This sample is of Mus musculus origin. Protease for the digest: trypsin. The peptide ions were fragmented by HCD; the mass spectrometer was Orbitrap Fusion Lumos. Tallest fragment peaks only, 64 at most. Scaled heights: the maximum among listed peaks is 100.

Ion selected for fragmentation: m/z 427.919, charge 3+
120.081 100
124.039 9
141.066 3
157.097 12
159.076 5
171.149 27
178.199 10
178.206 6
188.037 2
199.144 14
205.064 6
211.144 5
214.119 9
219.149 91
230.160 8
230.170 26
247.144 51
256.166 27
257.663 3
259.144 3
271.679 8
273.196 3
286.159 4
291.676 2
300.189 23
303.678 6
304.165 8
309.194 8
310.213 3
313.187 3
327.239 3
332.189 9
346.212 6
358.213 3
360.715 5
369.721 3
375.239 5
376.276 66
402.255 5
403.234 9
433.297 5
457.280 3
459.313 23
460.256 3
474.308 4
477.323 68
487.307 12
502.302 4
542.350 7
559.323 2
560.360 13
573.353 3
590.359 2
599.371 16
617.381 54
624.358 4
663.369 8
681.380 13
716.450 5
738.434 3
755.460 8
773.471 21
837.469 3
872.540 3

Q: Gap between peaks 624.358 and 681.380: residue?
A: The gap amounts to 57.022; the matching residue is glycine (G) at residue mass 57.021.

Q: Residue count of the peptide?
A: 10 residues.

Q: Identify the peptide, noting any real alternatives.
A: VFVVGVGM[Oxidation]TK[TMT6plex] (prob. 99%)

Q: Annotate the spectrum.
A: imm(F) 120.081 | internal VG 157.097 | internal VV-CO 171.149 | internal VV 199.144 | internal GM[Oxidation] 205.064 | internal GVG 214.119 | a(2)+ 219.149 | y(2)-H2O++ 230.160 | cleaved tag 230.170 | b(2)+ 247.144 | internal VVG 256.166 | y(3)-H2O++ 303.678 | internal VGVG 313.187 | y(4)-H2O++ 332.189 | b(3)+ 346.212 | y(1)+ 376.276 | internal FVVG 403.234 | y(2)-H2O+ 459.313 | y(7)-NH3++ 460.256 | a(5)+ 474.308 | y(2)+ 477.323 | b(5)+ 502.302 | y(3)-CH4SO+ 560.360 | y(4)-CH4SO+ 617.381 | y(3)+ 624.358 | y(4)-H2O+ 663.369 | y(4)+ 681.380 | y(5)-CH4SO+ 716.450 | y(6)-CH4SO+ 773.471 | y(6)+ 837.469 | y(7)-CH4SO+ 872.540

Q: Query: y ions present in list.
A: y1, y2, y3, y4 and y6.

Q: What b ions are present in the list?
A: b2, b3 and b5.